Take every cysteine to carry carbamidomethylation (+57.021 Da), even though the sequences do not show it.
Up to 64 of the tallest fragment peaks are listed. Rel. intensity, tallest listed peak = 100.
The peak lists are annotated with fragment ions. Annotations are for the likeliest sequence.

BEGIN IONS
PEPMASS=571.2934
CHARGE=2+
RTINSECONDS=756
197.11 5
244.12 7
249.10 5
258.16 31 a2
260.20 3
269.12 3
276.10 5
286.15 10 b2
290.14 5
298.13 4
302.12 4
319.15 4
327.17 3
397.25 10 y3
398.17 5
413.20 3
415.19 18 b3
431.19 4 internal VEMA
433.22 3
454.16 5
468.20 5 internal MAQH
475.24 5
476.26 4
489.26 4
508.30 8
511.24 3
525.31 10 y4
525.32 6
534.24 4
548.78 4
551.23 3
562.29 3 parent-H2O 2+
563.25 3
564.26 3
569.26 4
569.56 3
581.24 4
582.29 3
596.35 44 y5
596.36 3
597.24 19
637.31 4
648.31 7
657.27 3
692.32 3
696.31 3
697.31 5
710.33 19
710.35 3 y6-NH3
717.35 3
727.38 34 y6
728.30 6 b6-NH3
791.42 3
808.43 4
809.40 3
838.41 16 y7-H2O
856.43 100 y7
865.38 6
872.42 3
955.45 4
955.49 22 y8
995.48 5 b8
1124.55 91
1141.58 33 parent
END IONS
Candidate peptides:
#1 WVEMAQHLK - very strong, 99%
Modified residues: none | Theoretical neutral mass: 1140.5750 Da | Explained intensity: 53% | Bonds covered: 7 of 8 | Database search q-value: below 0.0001 | Protein: Leucine aminopeptidase 2 (LAP2, Q10740) | Location: 520-528 | Organism: Saccharomyces cerevisiae | Observed mass: 1140.572 Da | Residues the ladder does not order: H7-L8

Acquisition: Source organism: Saccharomyces cerevisiae. The sample: strain: BY4741; material: isolated vacuoles; genotype: vps35 deletion; time: stationary phase. The proteins were cleaved with trypsin. Measurements were performed with timsTOF Pro as the instrument.